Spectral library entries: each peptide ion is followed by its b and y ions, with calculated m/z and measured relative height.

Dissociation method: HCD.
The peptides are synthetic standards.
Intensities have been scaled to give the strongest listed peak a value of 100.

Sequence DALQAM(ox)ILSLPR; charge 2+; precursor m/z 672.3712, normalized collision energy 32
175.119 13 y1
187.071 62 b2
272.172 88 y2
300.155 45 b3
385.256 31 y3
423.249 2 y7++
428.214 13 b4
472.288 97 y4
499.251 18 b5
522.797 3 y9++
579.339 3 y10++
585.372 86 y5
646.286 15 b6
698.456 55 y6
759.371 6 b7
845.491 51 y7
872.455 2 b8
916.528 100 y8
1044.587 45 y9
1157.671 3 y10

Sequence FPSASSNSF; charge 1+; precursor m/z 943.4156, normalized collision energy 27
245.128 28 b2
253.118 6 y2
332.160 23 b3
367.161 10 y3
403.198 31 b4
454.193 15 y4
490.230 35 b5
541.225 28 y5
577.262 27 b6
612.262 24 y6
691.305 48 b7
699.294 13 y7
778.337 52 b8
796.347 100 y8

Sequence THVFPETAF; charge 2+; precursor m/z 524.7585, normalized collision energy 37
166.086 92 y1
237.123 18 y2
239.114 56 b2
291.655 4 b5++
338.182 100 b3
485.251 73 b4
582.303 4 b5
711.335 15 y6
812.394 4 b7
883.431 2 b8

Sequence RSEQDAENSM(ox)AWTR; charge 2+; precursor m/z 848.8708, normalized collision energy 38
175.119 69 y1
244.140 7 b2
276.167 10 y2
373.183 25 b3
462.246 7 y3
501.242 12 b4
509.215 7 b9++
533.283 15 y4
616.269 100 b5
687.306 10 b6
816.348 31 b7
930.391 20 b8
1081.473 5 y9

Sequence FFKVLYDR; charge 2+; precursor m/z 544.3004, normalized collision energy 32
175.119 22 y1
290.146 3 y2
295.144 10 b2
397.232 36 y6++
423.239 5 b3
453.209 19 y3
470.766 14 y7++
522.307 16 b4
566.293 77 y4
635.392 3 b5
665.362 100 y5
793.457 72 y6
940.525 9 y7